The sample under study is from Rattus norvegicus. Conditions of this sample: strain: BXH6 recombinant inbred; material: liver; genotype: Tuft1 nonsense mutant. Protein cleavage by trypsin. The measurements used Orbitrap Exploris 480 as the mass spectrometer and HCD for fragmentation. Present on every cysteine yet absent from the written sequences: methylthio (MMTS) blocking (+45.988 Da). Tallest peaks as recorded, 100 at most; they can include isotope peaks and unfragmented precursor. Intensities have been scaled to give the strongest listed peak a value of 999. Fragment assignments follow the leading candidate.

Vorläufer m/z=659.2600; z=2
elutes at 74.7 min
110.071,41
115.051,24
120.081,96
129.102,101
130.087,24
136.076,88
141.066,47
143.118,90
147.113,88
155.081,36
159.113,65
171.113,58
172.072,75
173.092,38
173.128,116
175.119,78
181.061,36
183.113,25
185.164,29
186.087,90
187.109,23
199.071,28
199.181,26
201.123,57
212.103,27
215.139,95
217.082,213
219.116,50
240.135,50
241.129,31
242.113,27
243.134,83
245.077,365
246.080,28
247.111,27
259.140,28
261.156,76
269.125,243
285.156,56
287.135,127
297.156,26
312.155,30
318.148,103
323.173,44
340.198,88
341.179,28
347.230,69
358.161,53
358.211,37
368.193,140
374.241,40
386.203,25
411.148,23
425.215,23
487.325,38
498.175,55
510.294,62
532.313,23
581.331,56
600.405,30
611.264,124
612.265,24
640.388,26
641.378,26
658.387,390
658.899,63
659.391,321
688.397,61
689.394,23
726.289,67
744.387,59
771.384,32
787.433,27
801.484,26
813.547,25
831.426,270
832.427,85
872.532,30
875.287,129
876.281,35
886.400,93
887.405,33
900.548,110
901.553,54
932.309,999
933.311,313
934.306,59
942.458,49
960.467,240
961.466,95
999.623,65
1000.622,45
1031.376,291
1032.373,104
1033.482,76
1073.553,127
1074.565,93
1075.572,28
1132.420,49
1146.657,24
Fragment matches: y1 175.119 | y3 411.148 | y4 498.175 | y5 611.264 | y6 726.289 | y7 875.287 | y8 932.309 | y9 1031.376 | y10 1132.420 | b2 115.051 | b3 186.087 | b4 287.135 | b5 386.203 | b4-18 269.125 | b5-18 368.193 | b6-18 425.215 | a4 259.140 | a5 358.211 | y5 iso1 612.265 | y8 iso1 933.311 | y8 iso2 934.306 | y9 iso1 1032.373
Ranking:
#1 GGATVGCDLSSCR | 99%
PTMs: only the fixed ones; Intensity explained: 35%; Bonds covered: 10 of 12; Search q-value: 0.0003; Measured neutral mass: 1316.505 Da; Order not shown by the fragments: S11-C12